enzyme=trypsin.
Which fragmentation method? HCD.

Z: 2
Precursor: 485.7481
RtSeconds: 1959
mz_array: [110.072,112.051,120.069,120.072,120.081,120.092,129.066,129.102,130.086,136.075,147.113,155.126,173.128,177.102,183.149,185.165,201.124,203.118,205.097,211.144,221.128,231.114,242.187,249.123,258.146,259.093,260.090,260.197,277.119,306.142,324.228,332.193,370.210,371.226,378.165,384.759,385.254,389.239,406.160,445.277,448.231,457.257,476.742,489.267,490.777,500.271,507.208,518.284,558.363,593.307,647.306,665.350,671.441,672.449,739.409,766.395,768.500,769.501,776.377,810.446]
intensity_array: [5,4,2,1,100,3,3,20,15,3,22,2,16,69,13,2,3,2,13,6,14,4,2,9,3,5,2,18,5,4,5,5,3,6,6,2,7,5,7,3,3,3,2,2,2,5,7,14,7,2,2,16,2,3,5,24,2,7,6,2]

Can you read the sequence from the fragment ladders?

The precursor at m/z 485.7481, charge 2+, has a neutral mass of 969.482 Da.

The y ions, taken from the C-terminus, build up from water plus a proton (19.018):
y1 147.113: +128.095 = K
y2 260.197: +113.084 = L/I
y3 389.239: +129.042 = E
y4 518.284: +129.045 = E
y5 665.350: +147.066 = F
y6 766.395: +101.045 = T
Subtract the last y ion from the whole peptide (MH+): 204.09 = a gap that could be F + G

b series, read from the N-terminus, starting from a proton (1.007):
b2 205.097: +204.090 = a gap that could be F + G
b3 306.142: +101.045 = T

These singly charged ions give only part of the sequence: (204.090 Da)TFEELK. Read L as L or I.

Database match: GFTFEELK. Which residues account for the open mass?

- GF: calculated 204.090, observed 204.090
Peptide mass: 969.481 Da (calculated).

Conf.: 0.99
Ion assignments:
- 120.081: imm(F)
- 129.102: y1-18
- 130.086: y1-17
- 147.113: y1
- 177.102: a2
- 205.097: b2
- 221.128: internal FT-28
- 231.114: internal FT-18
- 242.187: y2-18
- 249.123: internal FT
- 259.093: internal EE
- 260.197: y2
- 277.119: internal FE
- 306.142: b3
- 371.226: y3-18
- 378.165: internal TFE
- 389.239: y3
- 406.160: internal FEE
- 448.231: y7-18^2
- 476.742: precursor-18^2
- 500.271: y4-18
- 507.208: internal TFEE
- 518.284: y4
- 665.350: y5
- 766.395: y6